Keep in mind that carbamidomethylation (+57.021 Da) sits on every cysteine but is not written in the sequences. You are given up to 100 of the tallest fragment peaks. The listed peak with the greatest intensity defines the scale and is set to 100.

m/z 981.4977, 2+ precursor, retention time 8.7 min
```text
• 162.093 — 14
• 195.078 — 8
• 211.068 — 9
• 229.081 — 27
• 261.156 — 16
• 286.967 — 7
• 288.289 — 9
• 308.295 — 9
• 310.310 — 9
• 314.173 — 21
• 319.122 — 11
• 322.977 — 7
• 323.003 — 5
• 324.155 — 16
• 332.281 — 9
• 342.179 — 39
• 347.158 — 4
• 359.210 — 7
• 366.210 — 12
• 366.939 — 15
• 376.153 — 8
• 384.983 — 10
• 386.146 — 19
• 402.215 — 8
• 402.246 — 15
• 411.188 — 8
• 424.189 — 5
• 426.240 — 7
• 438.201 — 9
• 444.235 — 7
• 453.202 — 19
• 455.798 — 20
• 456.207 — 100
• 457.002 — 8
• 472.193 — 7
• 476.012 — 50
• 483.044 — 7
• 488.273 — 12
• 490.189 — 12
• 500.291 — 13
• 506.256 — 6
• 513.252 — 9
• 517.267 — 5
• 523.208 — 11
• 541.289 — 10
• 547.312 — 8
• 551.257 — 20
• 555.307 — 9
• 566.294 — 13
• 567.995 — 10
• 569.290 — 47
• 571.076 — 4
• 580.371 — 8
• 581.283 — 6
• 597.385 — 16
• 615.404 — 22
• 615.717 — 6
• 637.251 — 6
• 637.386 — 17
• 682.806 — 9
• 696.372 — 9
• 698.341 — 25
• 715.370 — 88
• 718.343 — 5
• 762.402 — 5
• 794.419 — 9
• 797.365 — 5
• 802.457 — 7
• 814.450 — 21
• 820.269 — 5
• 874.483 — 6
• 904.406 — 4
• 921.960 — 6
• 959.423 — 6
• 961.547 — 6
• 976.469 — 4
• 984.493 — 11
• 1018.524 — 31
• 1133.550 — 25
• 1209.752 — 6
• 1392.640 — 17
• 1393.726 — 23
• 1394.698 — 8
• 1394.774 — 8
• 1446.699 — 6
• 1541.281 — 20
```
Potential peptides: {"[Acetyl]-EGINIFLDGFVPTDNLR": "90%"}
PTMs: acetylation on the N-terminus; Elemental formula: C89H136N22O28; Monoisotopic mass: 1960.9894 Da; Intensity explained: 38%; Backbone bonds with an ion: 9 of 16; Protein match: ABC transporter E family member 1, putative (PF3D7_1368200, Q8I6Z4); Location: 322-338; Stretches of unproven order: E1-G2, I3-N4, F6-L7, G9-F10, P12-T13, N15-R17
Fragment matches: 402.25 (y(3)); 517.27 (y(4)); 715.37 (y(6)); 814.45 (y(7)); 1018.52 (y(9)); 1133.55 (y(10)); 1393.73 (y(12)); 229.08 (b(2)); 456.21 (b(4)); 569.29 (b(5)); 211.07 (b(2)-H2O); 324.16 (b(3)-H2O); 438.20 (b(4)-H2O); 698.34 (b(6)-H2O); 314.17 (a(3))

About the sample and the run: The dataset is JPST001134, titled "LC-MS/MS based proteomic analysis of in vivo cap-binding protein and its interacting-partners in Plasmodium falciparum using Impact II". Organism of origin: Plasmodium falciparum 3D7. The sample: strain: 3D7. Protein digestion was performed with trypsin. Acquisition instrument: impact II.